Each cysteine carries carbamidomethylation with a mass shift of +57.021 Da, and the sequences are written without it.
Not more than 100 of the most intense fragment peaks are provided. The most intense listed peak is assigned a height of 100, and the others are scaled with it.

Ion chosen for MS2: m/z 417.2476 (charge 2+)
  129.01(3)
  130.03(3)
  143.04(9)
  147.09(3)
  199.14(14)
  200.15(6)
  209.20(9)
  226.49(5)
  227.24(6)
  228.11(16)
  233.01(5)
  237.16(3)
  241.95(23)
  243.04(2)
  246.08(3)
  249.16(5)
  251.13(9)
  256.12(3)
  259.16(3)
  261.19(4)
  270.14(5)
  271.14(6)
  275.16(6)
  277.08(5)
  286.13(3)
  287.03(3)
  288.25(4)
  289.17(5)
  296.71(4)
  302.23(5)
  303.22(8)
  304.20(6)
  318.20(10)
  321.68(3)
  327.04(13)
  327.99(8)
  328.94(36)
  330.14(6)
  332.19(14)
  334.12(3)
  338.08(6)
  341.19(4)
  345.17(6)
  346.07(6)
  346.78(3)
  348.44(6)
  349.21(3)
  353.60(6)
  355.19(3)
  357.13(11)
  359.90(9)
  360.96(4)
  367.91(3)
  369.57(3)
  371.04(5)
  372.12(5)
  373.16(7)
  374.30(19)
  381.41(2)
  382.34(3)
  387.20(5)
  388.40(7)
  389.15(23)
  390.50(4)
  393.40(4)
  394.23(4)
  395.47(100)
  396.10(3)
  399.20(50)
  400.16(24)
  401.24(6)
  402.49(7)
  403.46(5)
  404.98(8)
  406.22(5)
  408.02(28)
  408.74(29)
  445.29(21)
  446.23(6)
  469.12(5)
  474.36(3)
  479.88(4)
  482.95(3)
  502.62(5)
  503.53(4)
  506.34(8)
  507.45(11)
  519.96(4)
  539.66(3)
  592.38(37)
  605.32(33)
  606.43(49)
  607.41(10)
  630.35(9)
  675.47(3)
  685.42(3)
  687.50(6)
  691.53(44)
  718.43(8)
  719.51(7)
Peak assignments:
130.03: y_1-NH3
143.04: b_1
147.09: y_1
275.16: y_3
389.15: b_3
445.29: y_5
592.38: y_6
630.35: b_6
691.53: y_7
Call: (carb)-VVFGIAGK
Chance of being right: 80%

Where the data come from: Derived from Bacillus subtilis subsp. subtilis str. 168. Sample details: strain: 168 trp+; material: cells; extract: Lys-C digest; method: LTQ Orbitrap Elite, CID. Dissociation method: CID. Expect fragment mass errors of up to 0.5 m/z.